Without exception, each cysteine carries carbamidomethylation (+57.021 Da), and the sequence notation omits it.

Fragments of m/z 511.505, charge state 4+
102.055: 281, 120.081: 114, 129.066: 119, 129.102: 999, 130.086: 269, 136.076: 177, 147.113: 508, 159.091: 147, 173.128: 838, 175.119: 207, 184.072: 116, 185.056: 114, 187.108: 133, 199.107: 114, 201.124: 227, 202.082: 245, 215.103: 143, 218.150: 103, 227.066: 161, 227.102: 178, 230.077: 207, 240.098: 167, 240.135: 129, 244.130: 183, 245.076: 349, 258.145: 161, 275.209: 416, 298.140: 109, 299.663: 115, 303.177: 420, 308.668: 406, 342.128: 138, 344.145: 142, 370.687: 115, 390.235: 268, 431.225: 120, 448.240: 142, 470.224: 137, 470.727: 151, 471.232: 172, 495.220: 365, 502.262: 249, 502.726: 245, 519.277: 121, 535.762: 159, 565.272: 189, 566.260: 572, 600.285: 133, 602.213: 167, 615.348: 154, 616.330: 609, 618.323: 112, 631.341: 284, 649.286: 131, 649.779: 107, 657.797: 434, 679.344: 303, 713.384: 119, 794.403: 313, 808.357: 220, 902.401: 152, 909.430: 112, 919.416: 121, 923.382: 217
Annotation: 102.055 = imm. E, 129.102 = y1-H2O, 130.086 = y1-NH3, 147.113 = y1, 187.108 = y3-NH3++, 240.135 = b2-H2O, 258.145 = b2, 275.209 = y2, 299.663 = y5-H2O++, 308.668 = y5++, 342.128 = internal-PEN[Deamidated], 390.235 = y3, 470.224 = internal-PEN[Deamidated]K, 519.277 = y4, 535.762 = b9++, 600.285 = b10++, 602.213 = internal-PMEED, 616.330 = y5, 649.286 = b11-NH3++, 657.797 = b11++, 713.384 = b6
Proposed sequence: KETKPEPMEEDLPEN[Deamidated]KK
Assignment confidence: 95%
Modified residues: deamidation on N15 | Formula: C87H143N21O33S | Intensity explained: 39% | Cleavages seen: 10 of 16 | From protein: Stress-induced-phosphoprotein 1 (STIP1, P31948) | Position in protein: 207-223 | Organism: Homo sapiens | Precursor neutral mass: 2041.991 Da | Order taken from the database: K1-E2, T3-E6, P7-E9

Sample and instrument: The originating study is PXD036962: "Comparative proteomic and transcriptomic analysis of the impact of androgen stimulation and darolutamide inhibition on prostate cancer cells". The origin of the sample is Homo sapiens. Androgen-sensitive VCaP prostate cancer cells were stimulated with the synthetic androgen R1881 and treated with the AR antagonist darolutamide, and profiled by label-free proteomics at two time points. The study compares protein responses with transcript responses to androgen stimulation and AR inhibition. Sample details: strain: VCaP; material: prostate cancer cell line. Cleaved with trypsin. Mass spectrometer: Q Exactive Plus. Fragmentation method: HCD.